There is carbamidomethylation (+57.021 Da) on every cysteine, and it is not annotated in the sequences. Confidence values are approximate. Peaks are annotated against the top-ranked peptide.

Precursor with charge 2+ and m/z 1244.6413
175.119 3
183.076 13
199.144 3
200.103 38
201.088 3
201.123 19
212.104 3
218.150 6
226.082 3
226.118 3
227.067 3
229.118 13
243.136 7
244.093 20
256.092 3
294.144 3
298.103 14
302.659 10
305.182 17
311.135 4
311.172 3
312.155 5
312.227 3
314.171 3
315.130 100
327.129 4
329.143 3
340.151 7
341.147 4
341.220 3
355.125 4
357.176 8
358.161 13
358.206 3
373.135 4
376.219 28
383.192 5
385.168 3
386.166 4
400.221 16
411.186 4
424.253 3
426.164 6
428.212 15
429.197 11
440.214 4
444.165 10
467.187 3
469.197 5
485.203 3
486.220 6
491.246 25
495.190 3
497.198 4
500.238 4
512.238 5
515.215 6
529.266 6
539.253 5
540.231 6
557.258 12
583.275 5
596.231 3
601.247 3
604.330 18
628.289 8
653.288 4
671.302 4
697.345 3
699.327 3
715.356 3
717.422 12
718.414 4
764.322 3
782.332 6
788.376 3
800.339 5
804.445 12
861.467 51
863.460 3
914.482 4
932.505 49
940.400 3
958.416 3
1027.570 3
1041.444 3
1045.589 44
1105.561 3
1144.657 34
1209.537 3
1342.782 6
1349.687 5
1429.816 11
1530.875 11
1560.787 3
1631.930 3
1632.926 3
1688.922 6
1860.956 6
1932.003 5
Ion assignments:
m/z 218.15: y2 +AK
m/z 305.18: y3 +S
m/z 376.22: y4 +A
m/z 491.25: y5 +D
m/z 604.33: y6 +L
m/z 717.42: y7 +L
m/z 804.45: y8 +S
m/z 861.47: y9 +G
m/z 932.51: y10 +A
m/z 1045.59: y11 +L
m/z 1144.66: y12 +V
m/z 1342.78: y14 +VV
m/z 1429.82: y15 +S
m/z 1530.88: y16 +T
m/z 1631.93: y17 +T
m/z 1688.92: y18 +G
m/z 1932.00: y21 +AGD
m/z 200.10: b2 +AQ
m/z 315.13: b3 +D
m/z 428.21: b4 +I
m/z 557.26: b5 +E
m/z 628.29: b6 +A
m/z 800.34: b8 +GD
m/z 958.42: b10 +GT
m/z 201.12: y2-NH3
m/z 358.21: y4-H2O
m/z 914.48: y10-H2O
m/z 1027.57: y11-H2O
m/z 183.08: b2-NH3
m/z 298.10: b3-NH3
m/z 411.19: b4-NH3
m/z 539.25: b5-H2O
m/z 540.23: b5-NH3
m/z 782.33: b8-H2O
m/z 940.40: b10-H2O
m/z 1041.44: b11-H2O
m/z 400.22: a4
m/z 199.14: int(VV)
m/z 201.09: int(EA)
m/z 229.12: int(DI)
m/z 243.14: int(IE)
m/z 244.09: int(QD)
m/z 312.23: int(VVL)
m/z 314.17: int(IEA)
m/z 340.15: int(DIE-H2O)
m/z 341.22: int(VLAG)
m/z 357.18: int(QDI)
m/z 358.16: int(DIE)
m/z 373.14: int(EAGD)
m/z 429.20: int(DIEA)
m/z 486.22: int(QDIE)
m/z 1632.93: y17 iso1
Rank 1: AQDIEAGDGTTSVVVLAGSLLDASAK 99%
PTMs: none; Elemental formula: C105H178N28O41; Monoisotopic mass: 2487.2704 Da; Error: -1.0 ppm; Matched intensity: 79%; Bond coverage: 21 of 25; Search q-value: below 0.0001; From protein: T-complex protein 1 subunit delta (EmuJ_000909400, A0A068YGI4); Neutral mass: 2487.268 Da; Residues whose order the peaks leave open: A1-Q2, G7-D8, A25-K26

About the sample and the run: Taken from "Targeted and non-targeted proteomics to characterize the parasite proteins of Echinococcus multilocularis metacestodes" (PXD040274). Origin (species): Echinococcus multilocularis. The sample: material: metacestode vesicle tissue; method: nanoLC C18, Q Exactive, data-dependent label-free. The digestion used trypsin. Spectra were acquired by HCD fragmentation.